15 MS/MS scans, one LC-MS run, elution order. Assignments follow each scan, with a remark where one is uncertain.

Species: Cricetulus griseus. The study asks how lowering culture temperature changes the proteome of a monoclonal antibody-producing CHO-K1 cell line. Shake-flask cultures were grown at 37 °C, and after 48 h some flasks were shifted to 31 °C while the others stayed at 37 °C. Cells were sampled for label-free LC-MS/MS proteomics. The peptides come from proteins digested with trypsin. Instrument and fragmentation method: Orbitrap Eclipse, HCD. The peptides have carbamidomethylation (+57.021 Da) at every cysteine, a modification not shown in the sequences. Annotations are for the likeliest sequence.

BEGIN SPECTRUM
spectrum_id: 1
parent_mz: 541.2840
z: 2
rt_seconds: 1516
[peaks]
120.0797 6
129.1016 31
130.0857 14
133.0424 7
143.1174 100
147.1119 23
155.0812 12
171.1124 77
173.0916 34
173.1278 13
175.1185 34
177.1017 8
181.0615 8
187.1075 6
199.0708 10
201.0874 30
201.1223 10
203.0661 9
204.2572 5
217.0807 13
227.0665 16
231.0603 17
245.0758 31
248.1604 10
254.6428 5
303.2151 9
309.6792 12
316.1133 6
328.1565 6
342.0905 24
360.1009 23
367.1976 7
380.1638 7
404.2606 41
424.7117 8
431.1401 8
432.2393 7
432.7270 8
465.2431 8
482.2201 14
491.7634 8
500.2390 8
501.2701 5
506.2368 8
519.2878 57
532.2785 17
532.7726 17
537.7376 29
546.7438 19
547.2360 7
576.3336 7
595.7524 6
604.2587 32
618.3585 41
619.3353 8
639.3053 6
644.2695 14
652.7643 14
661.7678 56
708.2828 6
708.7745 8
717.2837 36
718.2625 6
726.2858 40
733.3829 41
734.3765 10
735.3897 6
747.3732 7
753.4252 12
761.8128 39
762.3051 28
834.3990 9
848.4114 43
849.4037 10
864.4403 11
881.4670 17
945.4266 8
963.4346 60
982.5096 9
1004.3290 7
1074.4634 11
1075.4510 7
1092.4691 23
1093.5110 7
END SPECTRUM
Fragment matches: -
Suggested sequence: unidentified
Precursor neutral mass: 1080.553 Da

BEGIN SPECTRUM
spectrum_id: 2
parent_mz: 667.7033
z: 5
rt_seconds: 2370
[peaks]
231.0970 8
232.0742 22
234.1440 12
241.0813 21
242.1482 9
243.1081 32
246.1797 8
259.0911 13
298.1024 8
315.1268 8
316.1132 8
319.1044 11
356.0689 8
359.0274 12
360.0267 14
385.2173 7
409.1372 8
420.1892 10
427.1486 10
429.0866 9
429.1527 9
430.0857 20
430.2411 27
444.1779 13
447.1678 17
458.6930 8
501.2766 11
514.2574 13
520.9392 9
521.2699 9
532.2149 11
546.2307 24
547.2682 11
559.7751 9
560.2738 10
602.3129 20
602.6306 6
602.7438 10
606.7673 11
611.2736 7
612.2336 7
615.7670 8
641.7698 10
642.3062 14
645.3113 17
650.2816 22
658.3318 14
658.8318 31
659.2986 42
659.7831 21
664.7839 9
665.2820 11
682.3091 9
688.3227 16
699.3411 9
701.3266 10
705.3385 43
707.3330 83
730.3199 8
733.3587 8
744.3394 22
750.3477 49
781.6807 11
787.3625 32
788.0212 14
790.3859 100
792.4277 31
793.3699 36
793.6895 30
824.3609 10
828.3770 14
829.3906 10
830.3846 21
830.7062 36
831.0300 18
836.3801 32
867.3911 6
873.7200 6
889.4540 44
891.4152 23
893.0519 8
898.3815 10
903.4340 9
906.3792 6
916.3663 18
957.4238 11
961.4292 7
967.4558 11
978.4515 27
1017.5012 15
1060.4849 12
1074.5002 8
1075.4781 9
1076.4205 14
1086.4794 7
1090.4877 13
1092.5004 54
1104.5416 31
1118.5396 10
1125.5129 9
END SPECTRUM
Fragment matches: 234.1440: y2+ +SK, 792.4277: y7+, 1118.5396: y10+ +PND, 559.7751: y10++, 520.9392: y14+++, 967.4558: y17++ +EED, 645.3113: y17+++, 688.3227: y18+++ +E, 1060.4849: y19++ +G, 707.3330: y19+++, 750.3477: y20+++ +E, 793.3699: y21+++ +E, 836.3801: y22+++ +E, 898.3815: y24+++ +GE, 385.2173: b4+, 514.2574: b5+ +E, 699.3411: b7+ +QG, 828.3770: b8+ +E, 957.4238: b9+ +E, 1086.4794: b10+ +E, 916.3663: b17++, 889.4540: y8-H2O+, 682.3091: b7-NH3+, 298.1024: internal GEE-H2O, 315.1268: internal NAE, 316.1132: internal GEE, 521.2699: y14+++ iso1, 560.2738: y10++ iso1
Suggested sequence: AKNAEQGEEEEGEEEDGRTKPNDPYANLSK (confidence 0.99)
Precursor neutral mass: 3333.480 Da
Likely also present: CASQVGMTAPGTR/2 at m/z 668.31, with 232.0742: b2+, 319.1044: b3+, 430.2411: y4+, 501.2766: y5+, 546.2307: b5+, 733.3587: y7+, 790.3859: y8+, 906.3792: b9+, 1104.5416: y11+

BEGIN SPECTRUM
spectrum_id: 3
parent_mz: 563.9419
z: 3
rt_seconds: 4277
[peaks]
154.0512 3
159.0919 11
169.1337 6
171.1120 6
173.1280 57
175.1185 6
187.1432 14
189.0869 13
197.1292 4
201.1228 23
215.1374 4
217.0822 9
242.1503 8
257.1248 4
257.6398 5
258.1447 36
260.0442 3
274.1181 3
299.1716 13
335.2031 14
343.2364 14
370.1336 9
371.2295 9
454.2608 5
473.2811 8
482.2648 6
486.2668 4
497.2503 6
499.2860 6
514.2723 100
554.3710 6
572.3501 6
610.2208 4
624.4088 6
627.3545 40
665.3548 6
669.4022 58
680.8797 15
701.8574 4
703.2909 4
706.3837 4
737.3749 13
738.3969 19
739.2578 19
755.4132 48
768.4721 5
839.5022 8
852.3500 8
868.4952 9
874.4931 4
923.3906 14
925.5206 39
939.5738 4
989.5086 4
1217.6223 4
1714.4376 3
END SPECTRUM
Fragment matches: 874.4931: y7+, 989.5086: y8+ +D, 1217.6223: y10+ +ID, 701.8574: y12++ +GQ, 737.3749: y13++ +A, 217.0822: b2+ +SE, 258.1447: y2-H2O+, 371.2295: y3-H2O+, 189.0869: a2+
Suggested sequence: SEAGQIDDLEKDIEK (confidence 0.75) / something unlisted (confidence 0.25)
Precursor neutral mass: 1688.804 Da
Likely also present: SLGLQLPGGQR/2 at m/z 563.32, with 175.1185: y1+, 201.1228: b2+, 499.2860: b5+, 514.2723: y5+, 627.3545: y6+, 755.4132: y7+, 868.4952: y8+, 925.5206: y9+

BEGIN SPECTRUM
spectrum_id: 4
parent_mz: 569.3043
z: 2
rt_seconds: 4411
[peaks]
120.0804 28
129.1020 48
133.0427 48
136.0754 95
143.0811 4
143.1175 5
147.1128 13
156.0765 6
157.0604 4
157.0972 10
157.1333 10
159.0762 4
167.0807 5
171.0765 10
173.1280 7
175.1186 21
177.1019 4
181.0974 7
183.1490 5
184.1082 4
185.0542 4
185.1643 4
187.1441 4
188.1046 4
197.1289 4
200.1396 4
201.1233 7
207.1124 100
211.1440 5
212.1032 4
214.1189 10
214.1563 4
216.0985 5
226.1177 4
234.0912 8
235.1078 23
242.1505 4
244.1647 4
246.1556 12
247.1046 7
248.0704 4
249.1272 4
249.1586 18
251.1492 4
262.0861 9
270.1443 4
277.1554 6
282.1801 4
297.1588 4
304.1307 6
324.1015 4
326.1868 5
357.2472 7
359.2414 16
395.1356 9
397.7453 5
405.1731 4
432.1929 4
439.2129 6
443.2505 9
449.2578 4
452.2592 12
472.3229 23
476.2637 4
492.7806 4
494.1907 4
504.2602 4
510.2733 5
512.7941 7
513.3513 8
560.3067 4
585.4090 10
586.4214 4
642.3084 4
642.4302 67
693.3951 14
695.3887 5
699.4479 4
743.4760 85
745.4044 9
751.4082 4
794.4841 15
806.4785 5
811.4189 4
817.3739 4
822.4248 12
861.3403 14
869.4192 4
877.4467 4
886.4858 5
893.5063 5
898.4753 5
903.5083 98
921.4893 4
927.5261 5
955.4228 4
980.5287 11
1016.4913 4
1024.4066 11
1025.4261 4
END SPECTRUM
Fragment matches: -
Suggested sequence: unknown
Precursor neutral mass: 1136.594 Da

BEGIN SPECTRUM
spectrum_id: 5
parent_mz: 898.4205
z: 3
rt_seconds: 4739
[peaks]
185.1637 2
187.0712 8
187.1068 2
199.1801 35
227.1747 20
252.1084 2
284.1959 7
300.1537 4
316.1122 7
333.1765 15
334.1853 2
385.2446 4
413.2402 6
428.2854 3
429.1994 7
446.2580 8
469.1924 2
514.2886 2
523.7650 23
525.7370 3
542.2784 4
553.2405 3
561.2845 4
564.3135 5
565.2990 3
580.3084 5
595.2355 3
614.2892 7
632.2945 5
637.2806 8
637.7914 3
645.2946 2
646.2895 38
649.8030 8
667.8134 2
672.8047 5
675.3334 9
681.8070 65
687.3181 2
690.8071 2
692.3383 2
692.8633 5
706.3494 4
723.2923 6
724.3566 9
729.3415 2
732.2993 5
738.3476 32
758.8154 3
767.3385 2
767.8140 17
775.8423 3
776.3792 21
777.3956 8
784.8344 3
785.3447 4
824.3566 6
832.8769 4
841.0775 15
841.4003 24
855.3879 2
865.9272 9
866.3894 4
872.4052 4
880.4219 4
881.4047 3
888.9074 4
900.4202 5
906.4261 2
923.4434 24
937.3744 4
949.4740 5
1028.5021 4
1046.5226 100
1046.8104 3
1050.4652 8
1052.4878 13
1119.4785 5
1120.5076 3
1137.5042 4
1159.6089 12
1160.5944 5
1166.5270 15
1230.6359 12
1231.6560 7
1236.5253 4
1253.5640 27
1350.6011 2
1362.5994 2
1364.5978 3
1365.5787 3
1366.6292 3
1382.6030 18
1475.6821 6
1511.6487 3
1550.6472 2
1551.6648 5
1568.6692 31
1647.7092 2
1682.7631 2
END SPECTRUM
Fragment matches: -
Suggested sequence: unassigned
Precursor neutral mass: 2692.240 Da

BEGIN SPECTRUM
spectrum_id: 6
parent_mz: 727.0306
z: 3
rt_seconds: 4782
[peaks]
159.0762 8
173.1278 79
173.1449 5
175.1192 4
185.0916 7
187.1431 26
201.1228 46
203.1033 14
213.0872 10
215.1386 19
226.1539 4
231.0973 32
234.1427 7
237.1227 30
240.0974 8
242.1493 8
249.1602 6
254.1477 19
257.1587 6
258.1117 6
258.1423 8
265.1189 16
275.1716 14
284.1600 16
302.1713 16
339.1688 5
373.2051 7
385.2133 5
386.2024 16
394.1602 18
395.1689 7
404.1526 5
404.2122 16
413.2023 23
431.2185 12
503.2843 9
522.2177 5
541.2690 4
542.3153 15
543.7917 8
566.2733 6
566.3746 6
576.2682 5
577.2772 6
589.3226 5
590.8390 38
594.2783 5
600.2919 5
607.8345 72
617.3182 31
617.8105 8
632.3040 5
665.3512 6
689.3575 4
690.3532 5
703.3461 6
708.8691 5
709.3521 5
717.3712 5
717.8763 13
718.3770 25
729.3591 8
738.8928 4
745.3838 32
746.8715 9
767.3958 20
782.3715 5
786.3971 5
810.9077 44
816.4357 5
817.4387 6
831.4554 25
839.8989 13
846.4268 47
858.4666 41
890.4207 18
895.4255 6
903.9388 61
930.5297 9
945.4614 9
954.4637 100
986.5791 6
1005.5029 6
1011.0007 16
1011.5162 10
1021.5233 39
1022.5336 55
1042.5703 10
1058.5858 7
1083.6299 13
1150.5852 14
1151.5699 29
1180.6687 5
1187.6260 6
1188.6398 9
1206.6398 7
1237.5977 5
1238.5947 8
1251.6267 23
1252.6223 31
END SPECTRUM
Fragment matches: 986.5791: y8+, 607.8345: y10++ +PM, 665.3512: y11++ +D, 738.8928: y12++ +F, 767.3958: y13++ +G, 810.9077: y14++ +S, 846.4268: y15++ +A, 903.9388: y16++ +D, 954.4637: y17++ +T, 1011.0007: y18++ +I, 159.0762: b2+ +GT, 373.2051: b4+ +IT, 895.4255: y16-NH3++, 945.4614: y17-H2O++, 254.1477: b3-H2O+, 541.2690: b6-H2O+
Suggested sequence: GTITDASGFDPMRDAEVLRK (confidence 0.98)
Precursor neutral mass: 2178.070 Da
Likely also present: SLTEYLQNVEQK/2 at m/z 726.37, with 201.1228: b2+, 275.1716: y2+, 302.1713: b3+, 404.2122: y3+, 594.2783: b5+, 617.3182: y5+, 745.3838: y6+, 858.4666: y7+, 1021.5233: y8+

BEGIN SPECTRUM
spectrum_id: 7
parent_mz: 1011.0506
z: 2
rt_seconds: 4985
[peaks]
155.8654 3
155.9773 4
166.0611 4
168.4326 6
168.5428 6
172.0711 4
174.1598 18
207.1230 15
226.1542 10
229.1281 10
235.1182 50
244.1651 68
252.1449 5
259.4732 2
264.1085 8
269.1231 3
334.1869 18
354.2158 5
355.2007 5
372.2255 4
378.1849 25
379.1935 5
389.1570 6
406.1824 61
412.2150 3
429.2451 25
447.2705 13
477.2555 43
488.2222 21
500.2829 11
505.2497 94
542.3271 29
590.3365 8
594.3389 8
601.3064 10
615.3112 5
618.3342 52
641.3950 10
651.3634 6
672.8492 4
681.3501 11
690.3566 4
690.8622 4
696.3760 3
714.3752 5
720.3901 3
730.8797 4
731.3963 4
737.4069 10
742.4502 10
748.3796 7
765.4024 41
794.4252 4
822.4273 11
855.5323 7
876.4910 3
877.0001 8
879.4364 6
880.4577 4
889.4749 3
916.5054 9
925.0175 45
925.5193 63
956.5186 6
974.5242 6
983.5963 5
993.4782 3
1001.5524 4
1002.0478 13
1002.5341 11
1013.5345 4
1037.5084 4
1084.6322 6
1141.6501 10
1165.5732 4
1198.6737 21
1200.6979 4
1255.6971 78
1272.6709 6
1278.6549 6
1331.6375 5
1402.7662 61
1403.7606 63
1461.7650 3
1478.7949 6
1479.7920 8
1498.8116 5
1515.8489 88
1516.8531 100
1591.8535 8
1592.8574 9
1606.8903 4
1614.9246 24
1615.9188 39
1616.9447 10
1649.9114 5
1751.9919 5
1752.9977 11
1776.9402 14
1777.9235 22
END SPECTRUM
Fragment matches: -
Suggested sequence: no peptide assigned
Precursor neutral mass: 2020.087 Da

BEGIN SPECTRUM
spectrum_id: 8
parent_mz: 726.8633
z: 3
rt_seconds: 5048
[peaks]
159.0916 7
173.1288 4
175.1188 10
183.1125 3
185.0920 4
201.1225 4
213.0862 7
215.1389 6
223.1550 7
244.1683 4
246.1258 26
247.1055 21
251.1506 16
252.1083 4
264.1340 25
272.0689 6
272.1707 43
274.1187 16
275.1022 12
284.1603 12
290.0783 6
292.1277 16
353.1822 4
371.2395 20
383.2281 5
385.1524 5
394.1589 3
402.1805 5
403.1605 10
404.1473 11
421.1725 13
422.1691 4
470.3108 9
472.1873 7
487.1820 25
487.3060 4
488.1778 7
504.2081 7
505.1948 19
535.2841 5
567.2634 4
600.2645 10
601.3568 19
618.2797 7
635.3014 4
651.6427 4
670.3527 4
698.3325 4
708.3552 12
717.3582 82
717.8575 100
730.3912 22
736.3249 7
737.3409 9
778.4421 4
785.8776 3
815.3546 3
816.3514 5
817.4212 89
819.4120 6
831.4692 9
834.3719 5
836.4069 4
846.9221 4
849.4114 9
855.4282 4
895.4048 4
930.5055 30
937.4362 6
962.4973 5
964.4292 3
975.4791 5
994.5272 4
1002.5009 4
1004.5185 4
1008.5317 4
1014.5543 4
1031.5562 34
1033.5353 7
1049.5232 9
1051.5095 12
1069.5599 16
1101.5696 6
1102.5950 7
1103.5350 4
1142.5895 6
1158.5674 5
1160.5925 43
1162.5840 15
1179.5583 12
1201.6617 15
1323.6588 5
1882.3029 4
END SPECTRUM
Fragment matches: -
Suggested sequence: no reliable match
Precursor neutral mass: 2177.568 Da

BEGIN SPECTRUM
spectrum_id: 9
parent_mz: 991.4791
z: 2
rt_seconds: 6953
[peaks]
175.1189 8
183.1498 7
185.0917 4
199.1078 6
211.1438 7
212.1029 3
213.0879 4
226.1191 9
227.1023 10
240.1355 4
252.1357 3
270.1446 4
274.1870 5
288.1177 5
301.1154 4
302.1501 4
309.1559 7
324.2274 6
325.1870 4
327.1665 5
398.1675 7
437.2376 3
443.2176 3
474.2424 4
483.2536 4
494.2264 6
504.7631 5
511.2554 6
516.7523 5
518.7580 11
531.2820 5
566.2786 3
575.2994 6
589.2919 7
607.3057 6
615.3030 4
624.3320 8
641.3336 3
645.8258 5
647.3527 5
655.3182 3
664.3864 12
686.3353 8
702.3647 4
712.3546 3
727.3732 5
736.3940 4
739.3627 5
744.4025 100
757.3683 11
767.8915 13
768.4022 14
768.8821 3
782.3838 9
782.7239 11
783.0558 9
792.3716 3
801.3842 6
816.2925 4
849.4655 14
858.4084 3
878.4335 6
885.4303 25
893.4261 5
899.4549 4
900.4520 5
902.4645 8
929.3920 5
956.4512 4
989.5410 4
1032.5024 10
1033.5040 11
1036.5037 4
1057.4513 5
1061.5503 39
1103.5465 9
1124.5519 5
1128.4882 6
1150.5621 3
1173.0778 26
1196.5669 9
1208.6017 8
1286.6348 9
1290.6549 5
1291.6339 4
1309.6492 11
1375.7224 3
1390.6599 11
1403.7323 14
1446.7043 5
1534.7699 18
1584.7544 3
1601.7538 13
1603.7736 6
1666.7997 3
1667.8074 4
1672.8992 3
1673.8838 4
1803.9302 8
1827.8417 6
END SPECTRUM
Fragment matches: -
Suggested sequence: no peptide assigned
Precursor neutral mass: 1980.944 Da
A peptide near this m/z would explain some peaks: KEIEDAAQFATADPEPPLEELGYHIYSSDPPFEVR/4 at m/z 990.97, with 175.1189: y1+, 274.1870: y2+, 615.3030: b5+, 647.3527: y5+, 686.3353: b6+, 744.4025: y6+, 757.3683: b7+, 885.4303: b8+, 1032.5024: b9+, 1309.6492: y11+, 1446.7043: y12+

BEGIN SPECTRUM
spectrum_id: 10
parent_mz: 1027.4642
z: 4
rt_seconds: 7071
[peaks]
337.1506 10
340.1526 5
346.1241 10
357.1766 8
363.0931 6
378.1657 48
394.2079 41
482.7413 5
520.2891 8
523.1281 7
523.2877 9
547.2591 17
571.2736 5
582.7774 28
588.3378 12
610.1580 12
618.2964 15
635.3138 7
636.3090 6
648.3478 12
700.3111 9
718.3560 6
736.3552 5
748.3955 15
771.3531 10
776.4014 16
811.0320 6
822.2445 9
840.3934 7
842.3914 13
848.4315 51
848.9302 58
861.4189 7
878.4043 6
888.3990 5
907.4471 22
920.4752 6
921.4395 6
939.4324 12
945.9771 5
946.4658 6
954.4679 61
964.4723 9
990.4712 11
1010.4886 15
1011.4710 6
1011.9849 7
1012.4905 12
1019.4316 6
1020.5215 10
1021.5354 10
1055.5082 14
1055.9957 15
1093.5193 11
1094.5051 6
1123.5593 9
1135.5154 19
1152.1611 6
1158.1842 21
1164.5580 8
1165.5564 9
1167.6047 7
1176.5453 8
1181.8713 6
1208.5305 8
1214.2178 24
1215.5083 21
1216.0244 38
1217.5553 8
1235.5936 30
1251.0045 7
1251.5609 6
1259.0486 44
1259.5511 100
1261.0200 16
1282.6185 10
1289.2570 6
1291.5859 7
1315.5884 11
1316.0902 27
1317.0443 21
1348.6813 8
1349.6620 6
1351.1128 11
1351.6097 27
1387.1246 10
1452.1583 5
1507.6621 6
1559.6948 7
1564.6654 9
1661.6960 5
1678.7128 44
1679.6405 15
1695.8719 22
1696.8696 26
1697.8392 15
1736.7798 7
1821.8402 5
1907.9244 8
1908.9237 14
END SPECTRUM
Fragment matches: 520.2891: y4+, 648.3478: y5+ +Q, 776.4014: y6+ +Q, 907.4471: y7+ +M, 1020.5215: y8+ +L, 1167.6047: y9+ +F, 1282.6185: y10+ +D, 1695.8719: y14+, 848.4315: y14++, 1907.9244: y16+ +PD, 954.4679: y16++, 1011.9849: y17++ +D, 1055.5082: y18++ +S, 1135.5154: y19++ +C, 1215.5083: y20++ +C, 1259.0486: y21++ +S, 1315.5884: y22++ +I, 1351.1128: y23++ +A, 340.1526: b3+ +[Acetyl]-AEP, 636.3090: b6+ +QPA, 990.4712: b10+, 547.2591: b5-H2O+, 618.2964: b6-H2O+, 346.1241: internal TDE, 394.2079: internal PQPA, 523.1281: internal CCSD, 523.2877: internal PAPSGL, 571.2736: internal PSGLTD, 848.9302: y14++ iso1, 1012.4905: y17++ iso1, 1259.5511: y21++ iso1, 1316.0902: y22++ iso1, 1351.6097: y23++ iso1, 1696.8696: y14+ iso1, 1908.9237: y16+ iso1
Suggested sequence: [Acetyl]-AEPQPAPSGLTDEAAISCCSDPDPSTKDFLMQQTMLR (confidence 0.99)
Precursor neutral mass: 4105.828 Da

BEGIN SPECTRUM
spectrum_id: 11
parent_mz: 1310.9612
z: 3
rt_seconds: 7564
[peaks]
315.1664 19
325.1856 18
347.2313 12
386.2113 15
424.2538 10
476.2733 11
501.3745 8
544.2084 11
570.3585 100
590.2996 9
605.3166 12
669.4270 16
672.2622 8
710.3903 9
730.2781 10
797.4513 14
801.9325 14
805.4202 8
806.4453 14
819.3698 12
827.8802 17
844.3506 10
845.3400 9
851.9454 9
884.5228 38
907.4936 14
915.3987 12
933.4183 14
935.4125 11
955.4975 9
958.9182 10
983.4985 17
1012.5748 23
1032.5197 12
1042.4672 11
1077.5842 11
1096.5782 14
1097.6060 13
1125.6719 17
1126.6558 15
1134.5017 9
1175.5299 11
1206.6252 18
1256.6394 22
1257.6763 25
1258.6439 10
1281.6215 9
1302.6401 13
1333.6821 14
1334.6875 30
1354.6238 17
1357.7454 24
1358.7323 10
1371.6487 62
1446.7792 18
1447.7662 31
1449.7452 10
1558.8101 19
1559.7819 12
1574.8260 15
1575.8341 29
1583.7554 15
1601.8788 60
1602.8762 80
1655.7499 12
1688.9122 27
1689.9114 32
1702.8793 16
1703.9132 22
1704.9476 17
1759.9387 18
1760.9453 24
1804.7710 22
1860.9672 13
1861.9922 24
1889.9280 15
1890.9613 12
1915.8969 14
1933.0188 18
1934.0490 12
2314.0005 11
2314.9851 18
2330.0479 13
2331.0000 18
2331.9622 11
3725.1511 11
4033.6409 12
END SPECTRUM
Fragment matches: 570.3585: y5+, 669.4270: y6+ +V, 884.5228: y8+ +SQ, 1012.5748: y9+ +Q, 1125.6719: y10+ +L, 1357.7454: y12+ +TM, 1601.8788: y14+ +PF, 386.2113: b3+ +QTR, 710.3903: b6+ +PVQ, 983.4985: b8+ +SW, 1096.5782: b9+ +L, 1256.6394: b10+ +C, 1371.6487: b11+ +D, 1583.7554: b13+ +PD, 827.8802: b14++ +A, 2330.0479: b20+, 907.4936: y16-H2O++, 1354.6238: b11-NH3+, 819.3698: b14-NH3++, 325.1856: internal PVQ, 424.2538: internal VPNI, 544.2084: internal PDAME, 590.2996: internal PFTML, 672.2622: internal PDAMEQ, 1602.8762: y14+ iso1
Suggested sequence: QTRPVQSWLCDPDAMEQGETPFTMLQSQVPNIVK (confidence 0.90)
Precursor neutral mass: 3929.862 Da
Likely also present: SQVMDEATALQLQEGLTSIEEVTK/2 at m/z 1310.65, with 315.1664: b3+, 476.2733: y4+, 1333.6821: y12+, 1574.8260: y14+

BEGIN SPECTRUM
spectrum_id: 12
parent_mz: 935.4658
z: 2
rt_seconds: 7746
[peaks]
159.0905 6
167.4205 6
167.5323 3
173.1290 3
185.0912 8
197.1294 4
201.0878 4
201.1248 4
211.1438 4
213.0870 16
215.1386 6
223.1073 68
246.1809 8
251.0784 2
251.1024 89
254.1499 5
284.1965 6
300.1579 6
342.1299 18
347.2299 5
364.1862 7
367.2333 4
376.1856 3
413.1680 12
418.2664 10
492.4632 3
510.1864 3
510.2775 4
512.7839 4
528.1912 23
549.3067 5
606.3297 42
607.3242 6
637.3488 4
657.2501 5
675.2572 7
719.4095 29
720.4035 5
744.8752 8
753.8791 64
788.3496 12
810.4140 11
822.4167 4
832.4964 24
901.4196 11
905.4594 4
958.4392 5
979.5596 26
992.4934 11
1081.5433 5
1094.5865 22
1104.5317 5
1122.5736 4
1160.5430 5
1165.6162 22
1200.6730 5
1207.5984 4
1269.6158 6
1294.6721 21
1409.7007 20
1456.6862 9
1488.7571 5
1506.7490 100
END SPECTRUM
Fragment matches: 246.1809: y2+ +VK, 347.2299: y3+ +T, 418.2664: y4+ +A, 549.3067: y5+ +M, 606.3297: y6+ +G, 719.4095: y7+ +L, 832.4964: y8+ +L, 979.5596: y9+ +F, 1094.5865: y10+ +D, 1165.6162: y11+ +A, 1294.6721: y12+ +E, 1409.7007: y13+ +D, 1506.7490: y14+ +P, 753.8791: y14++, 810.4140: y15++ +I, 251.1024: b2+ +SY, 364.1862: b3+ +I, 1488.7571: y14-H2O+, 744.8752: y14-H2O++, 223.1073: a2+, 173.1290: internal TV-CO, 185.0912: internal PD-CO, 201.0878: internal EA, 201.1248: internal TV, 211.1438: internal IP, 213.0870: internal PD, 284.1965: internal LLG, 342.1299: internal PDE, 376.1856: internal DFL, 413.1680: internal PDEA, 528.1912: internal PDEAD, 675.2572: internal PDEADF
Suggested sequence: SYIPDEADFLLGMATVK (confidence 0.99)
Precursor neutral mass: 1868.917 Da

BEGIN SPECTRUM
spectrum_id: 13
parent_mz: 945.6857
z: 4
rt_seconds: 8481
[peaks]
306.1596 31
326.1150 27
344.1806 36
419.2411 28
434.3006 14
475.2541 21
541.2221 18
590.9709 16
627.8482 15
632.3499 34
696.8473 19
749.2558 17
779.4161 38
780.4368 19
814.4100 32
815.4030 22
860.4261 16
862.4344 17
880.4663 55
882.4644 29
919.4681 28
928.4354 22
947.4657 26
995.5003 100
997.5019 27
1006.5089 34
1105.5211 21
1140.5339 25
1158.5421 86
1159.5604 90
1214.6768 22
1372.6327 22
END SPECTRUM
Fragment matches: 306.1596: y2+ +MR, 419.2411: y3+ +I, 632.3499: y5+ +NV, 779.4161: y6+ +F, 880.4663: y7+ +T, 995.5003: y8+ +D, 1158.5421: y9+ +Y, 1372.6327: y11+ +DV, 475.2541: b4+, 814.4100: b7+ +PNQ, 1105.5211: b9+ +YQ, 1140.5339: y9-H2O+
Suggested sequence: VFLDPNQYQQDMTNTIQNGAEDVYDTFNVIMR (confidence 0.90)
Precursor neutral mass: 3778.714 Da

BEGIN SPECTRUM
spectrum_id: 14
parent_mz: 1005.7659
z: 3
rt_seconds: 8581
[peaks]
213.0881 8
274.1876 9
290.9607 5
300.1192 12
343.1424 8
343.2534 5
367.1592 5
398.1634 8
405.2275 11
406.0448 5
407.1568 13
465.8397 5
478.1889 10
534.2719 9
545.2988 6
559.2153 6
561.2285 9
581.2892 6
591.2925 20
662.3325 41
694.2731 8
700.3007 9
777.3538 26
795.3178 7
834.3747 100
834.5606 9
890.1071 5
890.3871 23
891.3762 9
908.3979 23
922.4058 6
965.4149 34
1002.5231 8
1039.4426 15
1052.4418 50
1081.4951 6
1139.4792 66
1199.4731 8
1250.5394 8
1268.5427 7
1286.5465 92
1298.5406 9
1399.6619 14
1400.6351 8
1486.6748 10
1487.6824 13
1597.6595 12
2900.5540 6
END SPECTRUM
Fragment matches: -
Suggested sequence: not identified
Precursor neutral mass: 3014.276 Da

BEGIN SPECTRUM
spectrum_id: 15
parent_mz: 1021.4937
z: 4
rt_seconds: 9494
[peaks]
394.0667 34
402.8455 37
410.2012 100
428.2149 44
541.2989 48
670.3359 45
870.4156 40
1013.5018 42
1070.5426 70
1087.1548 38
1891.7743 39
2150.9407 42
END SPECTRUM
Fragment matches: 1070.5426: y11+, 428.2149: b5+, 541.2989: b6+ +L, 670.3359: b7+ +E, 870.4156: b9+ +EA, 410.2012: b5-H2O+
Suggested sequence: [Acetyl]-AAATALEEAAAPLDALCGLVQDFVMGQQEGPADQVAADVK (confidence 0.60) / something unlisted (confidence 0.40)
Precursor neutral mass: 4081.946 Da